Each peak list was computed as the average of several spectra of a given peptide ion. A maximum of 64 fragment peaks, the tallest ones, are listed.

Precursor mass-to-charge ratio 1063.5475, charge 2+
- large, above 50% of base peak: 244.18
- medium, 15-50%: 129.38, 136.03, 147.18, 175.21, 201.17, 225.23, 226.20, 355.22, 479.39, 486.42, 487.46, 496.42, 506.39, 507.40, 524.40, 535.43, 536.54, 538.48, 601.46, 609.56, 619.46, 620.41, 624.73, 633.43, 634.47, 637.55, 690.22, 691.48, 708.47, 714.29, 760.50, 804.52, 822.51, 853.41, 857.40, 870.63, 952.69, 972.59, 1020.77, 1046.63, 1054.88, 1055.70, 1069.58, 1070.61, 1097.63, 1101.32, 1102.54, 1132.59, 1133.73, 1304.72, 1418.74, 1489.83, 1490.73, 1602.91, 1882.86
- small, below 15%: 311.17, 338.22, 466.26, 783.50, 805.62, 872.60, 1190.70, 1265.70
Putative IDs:
  VSISHLANNSNQFIDLEPK [near certain, 99%]
Mods: none
Molecular formula: C93H148N26O31
Monoisotopic mass: 2125.0804 Da
Explained intensity: 51%
Bonds covered: 11 of 18
Residues whose order the peaks leave open: V1-S4, S10-Q12, F13-I14, L16-E17
Ions assigned:
* 244.18 = y2+
* 1489.83 = y13+
* 355.22 = y3-H2O+
* 637.55 = b6+
* 506.39 = b5-H2O+
* 486.42 = y4+
* 708.47 = b7+
* 524.40 = b5+
* 496.42 = a5+
* 1054.88 = p-H2O++
* 972.59 = y8-NH3+
* 601.46 = y5+
* 804.52 = b8-H2O+
* 1490.73 = y13+ isotope
* 870.63 = y15++
* 619.46 = b6-H2O+
* 147.18 = y1+
* 609.56 = a6+
* 633.43 = b12++
* 226.20 = y2-H2O+
* 1418.74 = y12+
* 1602.91 = y14+
* 691.48 = b7-NH3+
* 822.51 = b8+
* 1304.72 = y11+
* 1190.70 = y10+
* 805.62 = b8-H2O+ isotope
* 1265.70 = b12+

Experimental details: Sample from Zea mays. The technique used to fragment the peptides was HCD. Fragments were measured at unit resolution, so match them within 0.5 m/z.